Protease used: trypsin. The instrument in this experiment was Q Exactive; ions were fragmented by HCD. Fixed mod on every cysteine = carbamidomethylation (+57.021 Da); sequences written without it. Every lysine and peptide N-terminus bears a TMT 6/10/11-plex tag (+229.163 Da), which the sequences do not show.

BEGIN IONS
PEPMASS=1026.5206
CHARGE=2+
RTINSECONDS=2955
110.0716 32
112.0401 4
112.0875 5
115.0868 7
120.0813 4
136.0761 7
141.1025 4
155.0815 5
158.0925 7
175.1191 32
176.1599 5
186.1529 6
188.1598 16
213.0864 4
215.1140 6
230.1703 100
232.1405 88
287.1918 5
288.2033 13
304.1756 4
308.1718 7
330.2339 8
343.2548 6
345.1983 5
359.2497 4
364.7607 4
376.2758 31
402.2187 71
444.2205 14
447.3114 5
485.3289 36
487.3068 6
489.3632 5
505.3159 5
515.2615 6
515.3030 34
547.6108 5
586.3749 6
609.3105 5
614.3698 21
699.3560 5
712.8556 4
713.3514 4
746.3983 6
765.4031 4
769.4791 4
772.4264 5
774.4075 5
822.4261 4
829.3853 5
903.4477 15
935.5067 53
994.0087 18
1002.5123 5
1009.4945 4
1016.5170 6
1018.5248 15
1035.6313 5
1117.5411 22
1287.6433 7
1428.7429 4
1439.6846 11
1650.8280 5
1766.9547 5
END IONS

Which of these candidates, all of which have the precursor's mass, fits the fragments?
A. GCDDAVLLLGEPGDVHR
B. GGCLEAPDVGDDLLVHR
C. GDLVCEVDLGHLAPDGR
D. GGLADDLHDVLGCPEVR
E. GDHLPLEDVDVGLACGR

GDLVCEVDLGHLAPDGR (C).

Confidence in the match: 0.99
Fragment annotation: 175.12 y1 +R, 232.14 y2 +G, 444.22 y4 +PD, 515.26 y5 +A, 765.40 y7 +HL, 822.43 y8 +G, 935.51 y9 +L, 1650.83 y15, 287.19 b1 +G, 402.22 b2 +D, 515.30 b3 +L, 614.37 b4 +V, 774.41 b5 +C, 903.45 b6 +E, 1002.51 b7 +V, 1117.54 b8 +D, 1287.64 b10 +LG, 712.86 b11²⁺ +H, 158.09 y1-NH3, 215.11 y2-NH3, 487.31 a3, 586.37 a4, 213.09 PD internal, 308.17 LGH internal, 110.07 Imm-H, 112.09 Imm-R-NH3, 230.17 tag ion, 713.35 b11²⁺+i